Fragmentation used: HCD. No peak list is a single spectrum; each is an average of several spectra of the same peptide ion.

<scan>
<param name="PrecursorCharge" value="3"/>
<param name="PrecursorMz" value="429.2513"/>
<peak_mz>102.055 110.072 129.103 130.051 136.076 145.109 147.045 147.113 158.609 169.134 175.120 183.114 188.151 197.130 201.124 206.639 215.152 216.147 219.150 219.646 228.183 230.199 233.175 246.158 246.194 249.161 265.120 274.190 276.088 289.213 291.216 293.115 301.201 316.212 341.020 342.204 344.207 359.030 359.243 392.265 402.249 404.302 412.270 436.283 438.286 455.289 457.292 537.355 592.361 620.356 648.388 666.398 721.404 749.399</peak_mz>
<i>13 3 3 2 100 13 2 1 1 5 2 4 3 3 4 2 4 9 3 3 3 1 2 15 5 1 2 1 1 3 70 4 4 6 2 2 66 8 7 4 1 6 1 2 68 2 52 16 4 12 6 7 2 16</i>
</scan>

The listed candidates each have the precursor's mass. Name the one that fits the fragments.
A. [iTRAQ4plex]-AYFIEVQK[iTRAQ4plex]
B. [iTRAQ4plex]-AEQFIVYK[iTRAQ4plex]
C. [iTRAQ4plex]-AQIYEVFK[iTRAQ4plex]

Choice C ([iTRAQ4plex]-AQIYEVFK[iTRAQ4plex]). The counts of b and y ions that match are 2 for A, 2 for B and 10 for C.

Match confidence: almost certain, 99%
Assignments: 102.055 -> imm E; 136.076 -> imm Y; 145.109 -> cleaved tag; 188.151 -> a1; 216.147 -> b1; 219.646 -> y2^2+; 265.120 -> internal-YE-CO; 274.190 -> y1-NH3; 291.216 -> y1; 293.115 -> internal-YE; 316.212 -> a2; 344.207 -> b2; 438.286 -> y2; 457.292 -> b3; 537.355 -> y3; 592.361 -> a4; 620.356 -> b4; 648.388 -> y4-H2O; 666.398 -> y4; 721.404 -> a5; 749.399 -> b5